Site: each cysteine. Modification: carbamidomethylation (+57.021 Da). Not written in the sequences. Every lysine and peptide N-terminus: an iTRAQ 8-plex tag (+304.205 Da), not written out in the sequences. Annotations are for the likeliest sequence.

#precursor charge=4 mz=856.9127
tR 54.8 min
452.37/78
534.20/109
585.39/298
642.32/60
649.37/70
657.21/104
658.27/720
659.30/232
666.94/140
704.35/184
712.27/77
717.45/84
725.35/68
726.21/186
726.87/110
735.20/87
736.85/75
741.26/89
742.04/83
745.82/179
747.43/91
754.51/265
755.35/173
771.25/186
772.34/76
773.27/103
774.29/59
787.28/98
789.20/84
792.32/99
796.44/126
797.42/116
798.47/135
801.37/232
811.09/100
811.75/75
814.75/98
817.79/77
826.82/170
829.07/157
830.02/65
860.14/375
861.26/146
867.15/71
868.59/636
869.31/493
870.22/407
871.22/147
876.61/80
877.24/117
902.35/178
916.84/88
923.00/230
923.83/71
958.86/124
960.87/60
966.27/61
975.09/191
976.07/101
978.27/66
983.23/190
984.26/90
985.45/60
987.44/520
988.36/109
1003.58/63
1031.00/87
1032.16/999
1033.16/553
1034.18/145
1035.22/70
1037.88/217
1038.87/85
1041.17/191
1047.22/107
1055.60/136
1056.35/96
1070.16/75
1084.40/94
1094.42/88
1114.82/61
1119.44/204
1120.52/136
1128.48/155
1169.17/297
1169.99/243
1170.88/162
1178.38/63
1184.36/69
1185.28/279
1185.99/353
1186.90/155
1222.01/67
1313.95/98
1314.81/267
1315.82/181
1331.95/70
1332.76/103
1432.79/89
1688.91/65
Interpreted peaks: 658.27 y(5) | 773.27 y(6) | 860.14 y(7) | 975.09 y(8) | 1032.16 y(9) | 1169.17 y(10) | 745.82 y(13)²⁺ | 796.44 y(14)²⁺ | 902.35 y(16)²⁺ | 987.44 y(18)²⁺ | 1055.60 y(19)²⁺ | 704.35 y(19)³⁺ | 747.43 y(20)³⁺ | 814.75 y(22)³⁺ | 642.32 b(2) | 771.25 b(3) | 983.23 b(5) | 1070.16 b(6) | 1185.28 b(7) | 726.21 b(9)²⁺ | 868.59 b(12)²⁺ | 1128.48 b(17)²⁺ | 1041.17 b(25)³⁺ | 978.27 y(18)-H2O²⁺ | 1037.88 b(16)-H2O²⁺ | 1119.44 b(17)-H2O²⁺ | 958.86 y(17)²⁺ or b(14)-H2O²⁺ | 659.30 y(5) iso1 | 772.34 b(3) iso1 | 774.29 y(6) iso1 | 861.26 y(7) iso1 | 976.07 y(8) iso1 | 984.26 b(5) iso1 | 1033.16 y(9) iso1 | 1169.99 y(10) iso1
Candidate: FW(kyn)EVISDEHGIDPTGTYHGDSDLQLER, probability 90%
Modified residues: oxidation to kynurenine on W2
Molecular formula: C143[13C]7H222N39[15N]O52
Monoisotopic mass: 3423.6162 Da
Mass error: +1.6 ppm
Intensity explained: 51%
Backbone bonds with an ion: 18 of 26
Measured neutral mass: 3423.622 Da

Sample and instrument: Species sampled: Rattus rattus. Sample conditions: material: INS-1E insulinoma cells; strain: INS-1E. Digestion enzyme: trypsin. Instrument used: LTQ Orbitrap Velos. Fragmentation used: CID. Fragment masses are of low resolution, good to about 0.5 m/z.